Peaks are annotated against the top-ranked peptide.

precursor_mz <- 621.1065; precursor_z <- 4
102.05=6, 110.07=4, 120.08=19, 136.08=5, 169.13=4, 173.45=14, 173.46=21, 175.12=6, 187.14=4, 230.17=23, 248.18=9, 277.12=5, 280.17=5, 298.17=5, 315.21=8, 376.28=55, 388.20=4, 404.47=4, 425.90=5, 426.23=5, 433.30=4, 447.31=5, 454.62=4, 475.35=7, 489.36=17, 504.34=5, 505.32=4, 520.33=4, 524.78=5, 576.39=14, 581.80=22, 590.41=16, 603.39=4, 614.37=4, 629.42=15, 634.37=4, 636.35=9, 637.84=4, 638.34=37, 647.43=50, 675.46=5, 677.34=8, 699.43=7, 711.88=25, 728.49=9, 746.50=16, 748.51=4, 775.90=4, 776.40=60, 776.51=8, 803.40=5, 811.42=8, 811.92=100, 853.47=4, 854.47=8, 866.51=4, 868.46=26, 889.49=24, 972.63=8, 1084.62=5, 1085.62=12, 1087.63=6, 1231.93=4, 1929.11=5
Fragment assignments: y1 +K[TMT6plex] at 376.28 | y2 +L at 489.36 | y3 +T at 590.41 | y4 +G at 647.43 | y5 +V at 746.50 | b5 2+ at 524.78 | b6 2+ +N at 581.80 | b7 2+ +L at 638.34 | b8 2+ +F at 711.88 | b9 2+ +E at 776.40 | b10 2+ +A at 811.92 | b11 2+ +L at 868.46 | y4-H2O at 629.42 | y4-H2O 2+ at 315.21 | y5-H2O at 728.49 | b10-NH3 2+ at 803.40 | internal-FE at 277.12 | imm E at 102.05 | imm F at 120.08 | intact tag at 230.17
Possible identities:
  [TMT6plex]-DDK[TMT6plex]C[Carbamidomethyl]ANLFEALVGTLK[TMT6plex]	confident
Mods: a TMT 6/10/11-plex tag on the N-terminus, a TMT 6/10/11-plex tag on K3, carbamidomethylation on C4 and a TMT 6/10/11-plex tag on K16
Formula: C102[13C]12H188N23[15N]3O32S
Calculated mass: 2480.3917 Da
Explained intensity: 64%
Cleavages seen: 11 of 15
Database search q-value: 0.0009
Species: Homo sapiens
Precursor neutral mass: 2480.397 Da
Order taken from the database: D1-A5

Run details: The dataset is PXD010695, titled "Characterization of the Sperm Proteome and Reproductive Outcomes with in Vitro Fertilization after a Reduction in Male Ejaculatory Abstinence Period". The specimen is from Homo sapiens. Recorded for this sample: material: sperm from semen; clinical group: normal. enzyme=trypsin. Acquired on Orbitrap Fusion with HCD.